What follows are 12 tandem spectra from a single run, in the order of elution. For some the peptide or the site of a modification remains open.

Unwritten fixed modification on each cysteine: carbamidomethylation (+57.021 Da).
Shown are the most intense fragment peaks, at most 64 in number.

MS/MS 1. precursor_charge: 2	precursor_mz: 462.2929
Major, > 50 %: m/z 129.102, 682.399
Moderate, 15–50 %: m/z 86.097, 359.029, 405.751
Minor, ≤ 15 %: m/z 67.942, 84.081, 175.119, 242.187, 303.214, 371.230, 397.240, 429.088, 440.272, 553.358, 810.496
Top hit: IKEIHKR
Certainty: 98%
Also possible: nothing close
Mods: none
Calculated monoisotopic mass: 922.5712 Da
Explained intensity: 58%
Species: Pseudomonas putida
Marked peaks:
y1	175.12
y2	303.21
y3	440.27
y4	553.36
y5	682.40
y6	810.50
y6++	405.75
b2	242.19
b3	371.23
y6-NH3++	397.24
Imm-K-NH3	84.08
Imm-L/I	86.10

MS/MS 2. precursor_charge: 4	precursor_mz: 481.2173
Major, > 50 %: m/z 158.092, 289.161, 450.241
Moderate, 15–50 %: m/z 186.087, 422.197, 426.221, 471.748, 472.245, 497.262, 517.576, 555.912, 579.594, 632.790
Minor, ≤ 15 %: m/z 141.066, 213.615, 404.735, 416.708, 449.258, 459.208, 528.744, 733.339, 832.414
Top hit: NAADASQHASGASEQAHGGR
Certainty: 90%
Also possible: nothing close
Mods: none
Calculated monoisotopic mass: 1920.8423 Da
Explained intensity: 64%
Species: Pseudomonas putida
Marked peaks:
y3	289.16
y4	426.22
y4++	213.62
y5	497.26
y11++	528.74
y13++	632.79
y13+++	422.20
y16+++	517.58
y17+++	555.91
y18+++	579.59
b2	186.09
a2	158.09

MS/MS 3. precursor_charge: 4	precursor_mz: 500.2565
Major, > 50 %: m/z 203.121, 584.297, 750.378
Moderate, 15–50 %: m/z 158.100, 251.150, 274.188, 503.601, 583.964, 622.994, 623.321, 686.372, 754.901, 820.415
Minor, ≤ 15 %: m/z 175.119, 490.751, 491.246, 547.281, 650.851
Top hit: MVQMHANQREEIKEVR
Certainty: 90%
Also possible: nothing close
Mods: none
Calculated monoisotopic mass: 1996.9935 Da
Explained intensity: 50%
Species: Pseudomonas putida
Marked peaks:
y1	175.12
y2	274.19
y10++	650.85
y11++	686.37
y12++	754.90
y12+++	503.60
y13++	820.42
y13+++	547.28
y15+++	622.99
a2	203.12

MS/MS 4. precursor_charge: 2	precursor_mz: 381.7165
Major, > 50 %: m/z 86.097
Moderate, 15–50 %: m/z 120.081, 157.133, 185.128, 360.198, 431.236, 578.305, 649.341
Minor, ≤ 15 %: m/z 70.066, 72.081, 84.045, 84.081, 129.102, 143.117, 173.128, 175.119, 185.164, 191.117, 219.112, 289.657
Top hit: LAFAGQR
Certainty: 99%
Also possible: nothing close
Mods: none
Calculated monoisotopic mass: 761.4184 Da
Explained intensity: 91%
Species: Pseudomonas putida
Marked peaks:
y1	175.12
y3	360.20
y4	431.24
y5	578.31
y5++	289.66
y6	649.34
b2	185.13
a2	157.13
int AF-CO	191.12
int AF	219.11
Imm-Q-NH3	84.05
Imm-L/I	86.10
Imm-F	120.08

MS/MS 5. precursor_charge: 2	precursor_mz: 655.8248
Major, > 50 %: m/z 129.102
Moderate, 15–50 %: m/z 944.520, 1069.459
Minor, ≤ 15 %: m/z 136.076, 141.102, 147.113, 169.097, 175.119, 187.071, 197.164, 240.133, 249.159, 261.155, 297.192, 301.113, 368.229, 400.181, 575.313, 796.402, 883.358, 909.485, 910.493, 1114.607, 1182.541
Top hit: KISVDSASMMNK
Certainty: 90%
Also possible: nothing close
Mods: none
Calculated monoisotopic mass: 1309.6370 Da
Explained intensity: 50%
Species: Pseudomonas putida
Marked peaks:
y1	147.11
y2	261.16
y8	883.36
y10	1069.46
y11	1182.54
y1-H2O	129.10

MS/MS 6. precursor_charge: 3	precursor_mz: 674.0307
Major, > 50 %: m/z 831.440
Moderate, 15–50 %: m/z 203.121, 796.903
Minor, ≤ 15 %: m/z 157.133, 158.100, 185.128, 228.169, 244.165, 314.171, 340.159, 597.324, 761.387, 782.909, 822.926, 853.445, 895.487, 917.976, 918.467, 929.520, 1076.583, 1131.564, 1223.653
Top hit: MVKPGGQVFFSTINRNPK
Certainty: 90%
Also possible: nothing close
Mods: none
Calculated monoisotopic mass: 2019.0724 Da
Explained intensity: 69%
Species: Pseudomonas putida
Marked peaks:
y2	244.17
y8	929.52
y9	1076.58
y10	1223.65
y14++	782.91
y15++	831.44
y16++	895.49
y16+++	597.32
a2	203.12
int VK	228.17
int PGGQ	340.16

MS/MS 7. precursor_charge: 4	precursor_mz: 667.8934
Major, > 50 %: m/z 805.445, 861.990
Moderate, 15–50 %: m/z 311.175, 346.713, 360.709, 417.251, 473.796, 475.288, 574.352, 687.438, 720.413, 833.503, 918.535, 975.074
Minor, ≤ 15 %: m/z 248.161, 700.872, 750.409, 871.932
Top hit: NKLGHAVILLGSEHEGKVVLVAGVTK
Certainty: 90%
Also possible: nothing close
Mods: none
Calculated monoisotopic mass: 2667.5436 Da
Explained intensity: 91%
Species: Pseudomonas putida
Marked peaks:
y2	248.16
y5	475.29
y6	574.35
y7	687.44
y16++	805.45
y17++	861.99
y18++	918.54
y19++	975.07
b6++	311.18
b7	720.41
b7++	360.71
b8	833.50
b8++	417.25
b9++	473.80

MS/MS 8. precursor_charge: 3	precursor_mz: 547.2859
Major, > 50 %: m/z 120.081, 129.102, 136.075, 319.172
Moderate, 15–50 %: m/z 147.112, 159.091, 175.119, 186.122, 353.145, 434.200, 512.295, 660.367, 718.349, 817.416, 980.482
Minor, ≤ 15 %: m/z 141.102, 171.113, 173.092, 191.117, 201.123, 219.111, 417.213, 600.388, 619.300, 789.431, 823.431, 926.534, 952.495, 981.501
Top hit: LRDEFGVYLIDSGR
Certainty: 45%
Also possible: LRDEFGVYIIDSGR [45%]
I/L variants: identical fragment masses.
Marked peaks, taking the likeliest candidate:
y1	175.12
y3	319.17
y4	434.20
y6	660.37
y7	823.43
b6	718.35
b7	817.42
b8	980.48
Imm-F	120.08
Imm-Y	136.08

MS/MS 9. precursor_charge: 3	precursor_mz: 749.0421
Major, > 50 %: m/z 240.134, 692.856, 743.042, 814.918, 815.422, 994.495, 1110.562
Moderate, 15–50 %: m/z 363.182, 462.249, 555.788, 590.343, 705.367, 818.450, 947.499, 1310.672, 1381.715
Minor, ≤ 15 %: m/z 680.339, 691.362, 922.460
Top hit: EKGSSFDIASIYELDKVMGR
Certainty: 99%
Also possible: nothing close
Mods: none
Calculated monoisotopic mass: 2244.1096 Da
Explained intensity: 78%
Species: Pseudomonas putida
Marked peaks:
y3	363.18
y4	462.25
y5	590.34
y6	705.37
y7	818.45
y8	947.50
y9	1110.56
y9++	555.79
y11	1310.67
y12	1381.72
y12++	691.36
y16++	922.46
y18++	994.50
b2-H2O	240.13
p-H2O+++	743.04

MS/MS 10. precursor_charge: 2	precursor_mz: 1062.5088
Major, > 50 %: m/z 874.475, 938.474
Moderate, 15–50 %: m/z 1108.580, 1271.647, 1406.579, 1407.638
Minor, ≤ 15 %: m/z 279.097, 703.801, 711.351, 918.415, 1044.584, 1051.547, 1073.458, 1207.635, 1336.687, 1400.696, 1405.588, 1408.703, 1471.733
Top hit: YDLNFAEYGIPGLTFM(ox)TR
Certainty: 90%
Also possible: nothing close
Mods: oxidation on M16
Calculated monoisotopic mass: 2123.0034 Da
Explained intensity: 78%
Species: Pseudomonas putida
Marked peaks:
y8	938.47
y9	1051.55
y10	1108.58
y11	1271.65
y12	1400.70
y13	1471.73
b2	279.10
b9	1073.46
y8-CH4SO	874.48
y10-CH4SO	1044.58
y12-CH4SO	1336.69

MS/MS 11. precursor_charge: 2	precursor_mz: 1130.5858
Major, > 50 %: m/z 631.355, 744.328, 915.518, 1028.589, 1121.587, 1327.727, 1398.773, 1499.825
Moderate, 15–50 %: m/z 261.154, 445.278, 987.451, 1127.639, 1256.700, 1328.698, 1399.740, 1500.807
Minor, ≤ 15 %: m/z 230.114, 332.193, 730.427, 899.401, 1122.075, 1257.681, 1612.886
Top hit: QGFNSNLTAAEVIGQVWLANK
Certainty: 85%
Also possible: QGFNSNLTAAEVIGQVWIANK [10%]
I/L variants: identical fragment masses.
Mods: none
Calculated monoisotopic mass: 2259.1648 Da
Explained intensity: 87%
Species: Pseudomonas putida
Marked peaks, taking the likeliest candidate:
y2	261.15
y3	332.19
y4	445.28
y5	631.36
y6	730.43
y8	915.52
y9	1028.59
y11	1256.70
y12	1327.73
y13	1398.77
y14	1499.83
y15	1612.89
b7-NH3	744.33
b10-NH3	987.45
p-H2O++	1121.59
p-NH3++	1122.08

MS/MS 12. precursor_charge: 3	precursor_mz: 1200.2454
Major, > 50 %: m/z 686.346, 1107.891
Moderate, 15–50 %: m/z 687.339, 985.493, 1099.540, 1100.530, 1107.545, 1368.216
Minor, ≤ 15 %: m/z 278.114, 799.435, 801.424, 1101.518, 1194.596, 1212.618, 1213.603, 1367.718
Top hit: GYPIEQLAEQSDYLETCYLLLNGELPNAEQK
Certainty: 60%
Also possible: something unlisted [40%]
Marked peaks:
y6	686.35
y7	799.44
y9	985.49
y10	1099.54
y11	1212.62
b7	801.42
y11-H2O	1194.60

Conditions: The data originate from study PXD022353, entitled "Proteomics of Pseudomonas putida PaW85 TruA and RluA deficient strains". The sample was taken from Pseudomonas putida KT2440. Sample details: strain: PaW85 (KT2440 isogenic); material: whole cells; genotype: truA deletion; medium: M9 glucose + casamino acids; time: mid-log phase. Enzymatic digestion was performed using trypsin. Instrument used: LTQ Orbitrap XL.